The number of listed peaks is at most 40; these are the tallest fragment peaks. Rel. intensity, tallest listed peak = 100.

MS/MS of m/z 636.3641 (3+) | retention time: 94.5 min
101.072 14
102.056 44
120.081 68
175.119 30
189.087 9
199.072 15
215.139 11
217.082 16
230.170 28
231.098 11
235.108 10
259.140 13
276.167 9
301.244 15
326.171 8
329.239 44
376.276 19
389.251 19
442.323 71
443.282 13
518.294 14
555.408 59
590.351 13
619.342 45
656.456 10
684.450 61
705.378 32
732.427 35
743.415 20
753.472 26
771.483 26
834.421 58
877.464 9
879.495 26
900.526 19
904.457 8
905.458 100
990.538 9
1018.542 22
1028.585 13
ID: (+229.16)-VLLESEQFLTELTR
P(correct): 99%
Other possibilities: none found
Modified residues: a TMT 6/10/11-plex tag on the N-terminus
Calculated mass: 1906.0614 Da
Explained intensity: 70%
Cleavages seen: 13 of 13
Protein's organism: Mus musculus
Observed mass: 1906.070 Da
Peak labels: imm Q 101.07, imm E 102.06, imm F 120.08, y1 175.12, int. ES-CO 189.09, int. ES-H2O 199.07, int. LT 215.14, int. ES 217.08, intact tag 230.17, int. TE 231.10, y2-NH3 259.14, y2 276.17, a1 301.24, b1 329.24, y3 389.25, b2 442.32, y4 518.29, b3 555.41, y5 619.34, a4 656.46, b4 684.45, y6 732.43, b5-H2O 753.47, b5 771.48, y7 879.50, b6 900.53, b7 1028.59

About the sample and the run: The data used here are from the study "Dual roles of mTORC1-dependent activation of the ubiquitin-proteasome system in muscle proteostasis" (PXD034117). The specimen is from Mus musculus. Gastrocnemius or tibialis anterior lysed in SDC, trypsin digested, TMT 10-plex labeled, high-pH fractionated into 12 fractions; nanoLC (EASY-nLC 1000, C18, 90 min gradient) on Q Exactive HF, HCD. Conditions of this sample: material: skeletal muscle. The sample was digested using trypsin. The data come from Q Exactive HF.